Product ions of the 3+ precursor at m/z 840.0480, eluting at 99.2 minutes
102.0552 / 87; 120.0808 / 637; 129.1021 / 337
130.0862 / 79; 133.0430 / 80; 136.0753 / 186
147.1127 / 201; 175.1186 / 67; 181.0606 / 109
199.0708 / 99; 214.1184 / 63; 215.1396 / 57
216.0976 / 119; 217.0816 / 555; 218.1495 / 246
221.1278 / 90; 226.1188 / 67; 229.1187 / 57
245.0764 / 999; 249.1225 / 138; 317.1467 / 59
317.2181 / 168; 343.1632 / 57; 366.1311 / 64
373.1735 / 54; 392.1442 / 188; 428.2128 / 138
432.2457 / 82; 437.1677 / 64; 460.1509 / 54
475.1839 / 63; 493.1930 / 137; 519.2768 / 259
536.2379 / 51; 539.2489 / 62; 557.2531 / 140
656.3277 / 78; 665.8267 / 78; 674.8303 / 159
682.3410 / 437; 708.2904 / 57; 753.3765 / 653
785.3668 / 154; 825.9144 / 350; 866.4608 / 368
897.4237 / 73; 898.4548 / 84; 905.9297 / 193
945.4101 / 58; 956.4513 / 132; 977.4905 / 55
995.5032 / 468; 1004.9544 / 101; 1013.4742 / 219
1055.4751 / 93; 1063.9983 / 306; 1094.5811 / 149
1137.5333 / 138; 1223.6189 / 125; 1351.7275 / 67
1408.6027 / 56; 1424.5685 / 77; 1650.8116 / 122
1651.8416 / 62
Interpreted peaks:
ion	m/z
imm. E	102.06
imm. F	120.08
y1-H2O	129.10
y1-NH3	130.09
imm. C(cam)	133.04
imm. Y	136.08
y1	147.11
internal-TN	216.10
a2	217.08
y2	218.15
internal-FT-CO	221.13
internal-EV	229.12
b2	245.08
internal-FT	249.12
internal-TNT	317.15
y3	317.22
internal-YSD	366.13
internal-DKE	373.17
b3	392.14
internal-PSDK	428.21
y4	432.25
internal-AYSD	437.17
internal-C[+57.0215]PSD	460.15
b4-H2O	475.18
b4	493.19
y5	519.28
internal-PSDKE	557.25
internal-PSDKEV	656.33
y6	682.34
y7	753.38
y15 2+	825.91
y8	866.46
y16-NH3 2+	897.42
y16 2+	905.93
y17 2+	956.45
y9-H2O	977.49
y9	995.50
y18-NH3 2+	1004.95
y18 2+	1013.47
y19 2+	1064.00
y10	1094.58
y20 2+	1137.53
y11	1223.62
b12	1424.57
y15	1650.81
What it could be:
- DEFTNTC[+57.0215]PSDKEVEIAYSDVAK 99%
Modified residues: carbamidomethylation on C7
Chemical formula: C107H164N26O42S
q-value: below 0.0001
From protein: Chloride intracellular channel protein 4 (Clic4, Q9QYB1)
Organism: Mus musculus
Measured neutral mass: 2517.122 Da
Order not fixed by the main ion series: D1-E2, P8-K11

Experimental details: The sample was obtained from Mus musculus. Sample conditions: genotype: wild type; material: lung; extract: integral membrane fraction (carbonate-extracted); time: adult. Peptides were generated by digestion with trypsin.